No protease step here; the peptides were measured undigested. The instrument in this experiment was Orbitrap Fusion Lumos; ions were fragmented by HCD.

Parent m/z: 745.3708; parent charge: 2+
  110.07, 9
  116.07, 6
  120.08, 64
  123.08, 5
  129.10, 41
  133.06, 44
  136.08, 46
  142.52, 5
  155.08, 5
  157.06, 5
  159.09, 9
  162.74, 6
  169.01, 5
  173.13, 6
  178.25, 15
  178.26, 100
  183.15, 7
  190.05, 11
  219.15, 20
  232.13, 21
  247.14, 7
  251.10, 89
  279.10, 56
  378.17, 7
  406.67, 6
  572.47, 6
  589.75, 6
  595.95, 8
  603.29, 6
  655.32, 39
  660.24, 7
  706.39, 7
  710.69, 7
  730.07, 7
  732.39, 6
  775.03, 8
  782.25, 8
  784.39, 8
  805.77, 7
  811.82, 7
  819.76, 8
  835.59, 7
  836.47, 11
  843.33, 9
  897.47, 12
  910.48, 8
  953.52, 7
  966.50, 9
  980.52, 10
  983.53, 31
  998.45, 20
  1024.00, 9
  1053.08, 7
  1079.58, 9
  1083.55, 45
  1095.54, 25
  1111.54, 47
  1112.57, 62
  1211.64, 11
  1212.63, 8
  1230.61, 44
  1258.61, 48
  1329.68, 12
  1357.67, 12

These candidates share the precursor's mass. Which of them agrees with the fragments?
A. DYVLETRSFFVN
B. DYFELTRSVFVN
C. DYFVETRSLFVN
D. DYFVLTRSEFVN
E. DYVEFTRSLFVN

E, peptide DYVEFTRSLFVN. Counting the matched b and y ions gives 9 for A, 7 for B, 9 for C, 7 for D and 12 for E.

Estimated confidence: 0.99
Fragment ions:
251.10,a2
120.08,immonium F
1112.57,y9
279.10,b2
1258.61,b10
1111.54,b9
136.08,immonium Y
1083.55,a9
1230.61,a10
133.06,y1
983.53,y8
1095.54,y9-NH3
232.13,y2
998.45,b8
219.15,int. FV-CO
1329.68,a11
1357.67,b11
1211.64,y10
836.47,y7
966.50,y8-NH3
247.14,int. FV
378.17,b3